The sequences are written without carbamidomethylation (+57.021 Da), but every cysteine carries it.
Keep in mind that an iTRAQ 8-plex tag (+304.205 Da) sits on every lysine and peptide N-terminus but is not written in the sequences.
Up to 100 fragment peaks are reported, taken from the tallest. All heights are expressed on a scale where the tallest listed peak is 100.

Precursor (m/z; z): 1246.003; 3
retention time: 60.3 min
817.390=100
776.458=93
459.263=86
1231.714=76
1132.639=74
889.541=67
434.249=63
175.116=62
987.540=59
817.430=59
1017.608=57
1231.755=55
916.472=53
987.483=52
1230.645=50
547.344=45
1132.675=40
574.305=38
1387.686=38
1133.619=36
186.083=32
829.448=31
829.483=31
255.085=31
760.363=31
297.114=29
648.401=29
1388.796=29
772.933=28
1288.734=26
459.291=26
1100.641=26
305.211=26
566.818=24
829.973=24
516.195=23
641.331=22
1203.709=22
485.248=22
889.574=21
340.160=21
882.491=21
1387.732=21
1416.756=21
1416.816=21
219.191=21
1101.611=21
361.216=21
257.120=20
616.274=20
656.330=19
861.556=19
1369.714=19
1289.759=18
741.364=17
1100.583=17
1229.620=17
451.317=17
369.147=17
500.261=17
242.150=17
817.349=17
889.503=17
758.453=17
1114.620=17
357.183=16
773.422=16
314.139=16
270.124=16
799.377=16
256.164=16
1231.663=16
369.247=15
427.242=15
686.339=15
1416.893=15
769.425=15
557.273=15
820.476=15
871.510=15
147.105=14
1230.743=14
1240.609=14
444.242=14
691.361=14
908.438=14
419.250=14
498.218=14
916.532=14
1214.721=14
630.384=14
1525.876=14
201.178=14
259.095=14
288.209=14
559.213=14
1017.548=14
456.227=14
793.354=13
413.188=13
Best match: ELTQLQDVGQQLALAFSSDGTELAVGGEDGNLR (0.99)
Modifications: only the fixed ones; Formula: C152[13C]7H259N44[15N]O58; Calculated monoisotopic mass: 3734.8906 Da; Matched intensity: 41%; Cleavages seen: 21 of 32
What each peak is:
- 175.12: y1
- 288.21: y2
- 459.26: y4
- 574.31: y5
- 760.36: y7
- 817.39: y8
- 916.47: y9
- 987.48: y10
- 1100.58: y11
- 1229.62: y12
- 1387.69: y14
- 434.25: b1
- 547.34: b2
- 648.40: b3
- 776.46: b4
- 889.54: b5
- 1017.61: b6
- 1132.64: b7
- 1231.66: b8
- 1288.73: b9
- 1416.76: b10
- 557.27: y5-NH3
- 799.38: y8-H2O
- 485.25: y10-H2O²⁺
- 630.38: b3-H2O
- 758.45: b4-H2O
- 871.51: b5-H2O
- 1114.62: b7-H2O

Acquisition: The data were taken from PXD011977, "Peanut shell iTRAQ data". Taxon: Arachis hypogaea. Experimental condition: run type: fraction series; material: shell; extract: high-pH reversed-phase peptide fraction; itraq channels: mixed treatment conditions. The protein sample was treated with trypsin for digestion. Spectrometer: TripleTOF 5600.